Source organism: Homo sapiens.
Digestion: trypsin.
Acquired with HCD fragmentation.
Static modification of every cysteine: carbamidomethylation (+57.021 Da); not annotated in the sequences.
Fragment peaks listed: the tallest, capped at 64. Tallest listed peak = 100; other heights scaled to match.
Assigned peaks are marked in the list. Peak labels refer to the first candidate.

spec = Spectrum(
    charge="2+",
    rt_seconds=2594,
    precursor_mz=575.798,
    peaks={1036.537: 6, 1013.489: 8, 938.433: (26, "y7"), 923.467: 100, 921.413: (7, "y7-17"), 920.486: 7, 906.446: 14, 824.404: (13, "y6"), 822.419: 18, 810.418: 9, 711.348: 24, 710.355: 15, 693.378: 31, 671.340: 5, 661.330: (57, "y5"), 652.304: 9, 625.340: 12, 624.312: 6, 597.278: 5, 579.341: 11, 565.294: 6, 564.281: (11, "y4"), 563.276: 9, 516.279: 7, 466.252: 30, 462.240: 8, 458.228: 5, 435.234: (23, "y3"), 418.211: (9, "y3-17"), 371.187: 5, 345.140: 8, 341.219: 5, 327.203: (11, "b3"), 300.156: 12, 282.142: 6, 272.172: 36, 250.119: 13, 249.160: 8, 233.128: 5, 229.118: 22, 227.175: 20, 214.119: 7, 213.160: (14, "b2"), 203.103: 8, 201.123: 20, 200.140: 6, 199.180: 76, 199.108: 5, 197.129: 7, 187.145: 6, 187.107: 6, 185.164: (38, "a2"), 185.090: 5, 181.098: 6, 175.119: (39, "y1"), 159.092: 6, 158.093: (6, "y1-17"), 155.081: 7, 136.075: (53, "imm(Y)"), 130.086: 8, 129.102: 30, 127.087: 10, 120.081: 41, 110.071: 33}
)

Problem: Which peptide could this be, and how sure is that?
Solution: {"LVNYPEPYR": "very high, 99%"}

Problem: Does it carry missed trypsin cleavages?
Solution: Missed sites: 0.

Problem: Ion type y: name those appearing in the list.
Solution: y1, y3, y4, y5, y6 and y7.